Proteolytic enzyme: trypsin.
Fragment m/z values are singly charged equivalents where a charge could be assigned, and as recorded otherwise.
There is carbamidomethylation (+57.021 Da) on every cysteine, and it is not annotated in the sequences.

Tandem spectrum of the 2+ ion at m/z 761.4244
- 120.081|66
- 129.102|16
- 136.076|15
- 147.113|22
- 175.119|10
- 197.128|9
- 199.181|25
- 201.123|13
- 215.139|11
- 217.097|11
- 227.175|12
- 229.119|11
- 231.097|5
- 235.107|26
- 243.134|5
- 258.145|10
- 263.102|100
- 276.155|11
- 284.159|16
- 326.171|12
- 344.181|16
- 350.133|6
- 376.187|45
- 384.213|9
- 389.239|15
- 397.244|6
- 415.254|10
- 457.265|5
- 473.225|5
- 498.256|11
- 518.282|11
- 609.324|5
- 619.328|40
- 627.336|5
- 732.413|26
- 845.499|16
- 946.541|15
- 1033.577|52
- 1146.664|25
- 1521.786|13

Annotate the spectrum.
immonium F 120.081; y1-H2O+ 129.102; y1+ 147.113; internal TI-H2O 197.128; internal IL-CO 199.181; internal LS 201.123; internal TI 215.139; internal IL 227.175; internal DI 229.119; internal TE 231.097; a2+ 235.107; internal EL 243.134; y2-H2O+ 258.145; b2+ 263.102; y2+ 276.155; internal ITE-H2O 326.171; internal ITE 344.181; b3+ 376.187; y3+ 389.239; internal ILST 415.254; internal IITE 457.265; internal TELE 473.225; y4+ 518.282; y5+ 619.328; y6+ 732.413; y7+ 845.499; y8+ 946.541; y9+ 1033.577; y10+ 1146.664

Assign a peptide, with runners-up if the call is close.
FDILSTIITELEK
ID confidence: 99%

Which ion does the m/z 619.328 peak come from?
The signal at m/z 619.328 corresponds to y5+, namely the last 5 residues (TELEK), charge 1+.

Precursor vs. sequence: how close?
A theoretical m/z of 761.4242 puts the error at +0.3 ppm.

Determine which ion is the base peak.
m/z 263.102 is labelled b2+, which refers to the first 2 residues (FD), charge 1+.